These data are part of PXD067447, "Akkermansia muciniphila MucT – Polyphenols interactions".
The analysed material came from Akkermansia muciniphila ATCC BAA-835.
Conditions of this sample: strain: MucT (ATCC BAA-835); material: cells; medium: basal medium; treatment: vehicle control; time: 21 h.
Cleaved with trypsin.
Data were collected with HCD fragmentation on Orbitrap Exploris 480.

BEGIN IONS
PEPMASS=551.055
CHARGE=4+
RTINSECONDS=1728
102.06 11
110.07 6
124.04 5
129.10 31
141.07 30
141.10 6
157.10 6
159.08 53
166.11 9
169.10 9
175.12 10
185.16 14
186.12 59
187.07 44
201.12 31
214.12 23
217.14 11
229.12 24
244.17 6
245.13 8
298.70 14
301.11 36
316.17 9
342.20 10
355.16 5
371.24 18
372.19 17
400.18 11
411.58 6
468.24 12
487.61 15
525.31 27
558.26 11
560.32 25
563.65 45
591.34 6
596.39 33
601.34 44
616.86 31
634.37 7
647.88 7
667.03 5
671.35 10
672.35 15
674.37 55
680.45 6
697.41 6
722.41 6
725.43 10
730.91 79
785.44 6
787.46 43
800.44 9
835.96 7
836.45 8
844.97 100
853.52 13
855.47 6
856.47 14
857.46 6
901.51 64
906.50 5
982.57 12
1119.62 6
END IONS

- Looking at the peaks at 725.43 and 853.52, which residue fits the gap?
  Peak-to-peak difference 128.09; matches lysine (K), residue mass 128.09.

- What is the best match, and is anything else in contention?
  GENVIDILDLHEKEPKPVR (confidence 99%)

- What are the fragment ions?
    102.06 imm. E
  110.07 imm. H
  159.08 a2
  175.12 y1
  186.12 y3^2+
  187.07 b2
  201.12 internal-ID-28
  214.12 internal-NV
  229.12 internal-ID
  298.70 y5^2+
  301.11 b3
  342.20 internal-IDI
  371.24 y3
  372.19 a4
  400.18 b4
  411.58 y10^3+
  487.61 y12^3+
  525.31 y13^3+
  560.32 y9^2+
  563.65 y14^3+
  596.39 y5
  601.34 y15^3+
  616.86 y10^2+
  634.37 y16^3+
  674.37 y11^2+
  722.41 y12-17^2+
  725.43 y6
  730.91 y12^2+
  787.46 y13^2+
  835.96 y14-18^2+
  836.45 b8-18
  844.97 y14^2+
  853.52 y7
  901.51 y15^2+
  982.57 y8
  1119.62 y9

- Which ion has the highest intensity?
  m/z 844.97, ion y14^2+, the last 14 residues (DILDLHEKEPKPVR), charge 2+.